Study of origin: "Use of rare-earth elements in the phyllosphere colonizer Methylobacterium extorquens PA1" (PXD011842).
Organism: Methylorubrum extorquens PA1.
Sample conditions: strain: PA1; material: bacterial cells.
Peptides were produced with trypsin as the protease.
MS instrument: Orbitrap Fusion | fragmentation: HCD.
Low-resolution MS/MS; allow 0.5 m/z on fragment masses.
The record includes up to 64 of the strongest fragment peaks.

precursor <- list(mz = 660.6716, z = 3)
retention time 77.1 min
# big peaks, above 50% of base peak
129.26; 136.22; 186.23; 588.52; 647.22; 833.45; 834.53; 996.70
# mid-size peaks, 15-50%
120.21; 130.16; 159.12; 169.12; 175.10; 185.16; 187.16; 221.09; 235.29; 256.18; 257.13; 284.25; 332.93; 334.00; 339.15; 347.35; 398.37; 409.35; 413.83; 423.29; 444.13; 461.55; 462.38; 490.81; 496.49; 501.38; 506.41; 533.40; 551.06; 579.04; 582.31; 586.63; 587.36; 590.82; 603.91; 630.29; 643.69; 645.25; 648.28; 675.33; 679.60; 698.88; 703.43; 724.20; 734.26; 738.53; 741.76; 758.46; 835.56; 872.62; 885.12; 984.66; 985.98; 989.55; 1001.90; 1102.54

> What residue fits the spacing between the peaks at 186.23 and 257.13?
The two peaks differ by 70.90; this matches alanine (A), residue mass 71.04.

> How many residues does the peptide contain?
It contains 18 residues.

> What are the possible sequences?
{"GKAPAAFDLLYWNADATR": "99%"}

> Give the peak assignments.
ion	m/z
y1	175.10
y3	347.35
y4	462.38
y5	533.40
y6	647.22
y7	833.45
y8	996.70
b2	186.23
b3	257.13
b3++	129.26
b6	496.49
b8	758.46
b10	984.66
y6-NH3	630.29
imm. F	120.21
imm. Y	136.22
imm. W	159.12
y6 isotope	648.28
y7 isotope	834.53